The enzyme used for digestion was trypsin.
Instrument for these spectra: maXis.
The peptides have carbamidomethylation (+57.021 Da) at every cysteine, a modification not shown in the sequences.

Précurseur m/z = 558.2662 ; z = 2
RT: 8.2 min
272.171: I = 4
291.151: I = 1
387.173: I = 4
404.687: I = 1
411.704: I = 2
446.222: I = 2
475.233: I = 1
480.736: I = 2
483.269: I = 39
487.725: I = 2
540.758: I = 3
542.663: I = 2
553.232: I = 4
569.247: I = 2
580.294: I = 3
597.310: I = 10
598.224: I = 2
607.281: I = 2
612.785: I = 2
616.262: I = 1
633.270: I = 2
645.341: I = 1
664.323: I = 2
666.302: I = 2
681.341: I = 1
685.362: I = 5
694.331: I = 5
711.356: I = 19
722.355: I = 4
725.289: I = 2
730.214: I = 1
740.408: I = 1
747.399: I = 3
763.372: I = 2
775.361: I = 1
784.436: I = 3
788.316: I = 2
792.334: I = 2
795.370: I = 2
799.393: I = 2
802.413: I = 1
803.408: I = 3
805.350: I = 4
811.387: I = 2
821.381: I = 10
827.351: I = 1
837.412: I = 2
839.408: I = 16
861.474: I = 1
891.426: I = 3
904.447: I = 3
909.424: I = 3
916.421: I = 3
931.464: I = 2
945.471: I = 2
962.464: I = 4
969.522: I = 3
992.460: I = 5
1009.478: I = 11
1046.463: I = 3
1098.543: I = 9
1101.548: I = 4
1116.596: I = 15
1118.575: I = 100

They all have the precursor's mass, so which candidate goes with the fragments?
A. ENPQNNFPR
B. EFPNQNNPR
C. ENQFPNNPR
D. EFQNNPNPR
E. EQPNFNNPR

Answer D: EFQNNPNPR.

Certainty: 99%
Peak identities: {"483.269": "y(4)", "711.356": "y(6)", "839.408": "y(7)", "597.310": "y(5)", "694.331": "y(6)-NH3", "387.173": "b(3)-H2O", "272.171": "y(2)", "580.294": "y(5)-NH3", "411.704": "y(7)-NH3 2+", "633.270": "b(5)"}